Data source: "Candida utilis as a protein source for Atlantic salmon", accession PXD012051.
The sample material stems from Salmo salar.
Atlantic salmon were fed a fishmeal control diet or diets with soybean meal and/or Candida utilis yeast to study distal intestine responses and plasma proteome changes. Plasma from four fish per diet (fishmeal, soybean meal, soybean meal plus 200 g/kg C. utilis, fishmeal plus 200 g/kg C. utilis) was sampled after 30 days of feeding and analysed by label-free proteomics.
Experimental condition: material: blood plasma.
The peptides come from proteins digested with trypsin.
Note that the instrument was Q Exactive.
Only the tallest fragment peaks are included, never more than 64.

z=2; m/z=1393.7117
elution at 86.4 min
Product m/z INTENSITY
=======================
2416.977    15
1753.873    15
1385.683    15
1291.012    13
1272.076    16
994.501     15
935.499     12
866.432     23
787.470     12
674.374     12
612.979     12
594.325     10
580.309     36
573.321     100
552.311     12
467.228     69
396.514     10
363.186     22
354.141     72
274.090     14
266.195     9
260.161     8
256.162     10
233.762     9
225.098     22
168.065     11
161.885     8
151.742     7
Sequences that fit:
#1 SHELISQAQGYLEEGKTQITPLTDK (0.90)
PTMs: none | Monoisotopic mass: 2785.4134 Da | Precursor mass error: -1.6 ppm | Explained intensity: 70% | Bond coverage: 10 of 24 | Protein: Type-4 ice-structuring protein LS-12 (AFP4, B5XDA4) | Protein positions: 47-71 | Measured neutral mass: 2785.409 Da
Peak labels:
225.098,b2
354.141,b3
363.186,y3
467.228,b4
552.311,a5
573.321,y5
580.309,b5
674.374,y6
787.470,y7
866.432,b8
994.501,b9
1753.873,b16-NH3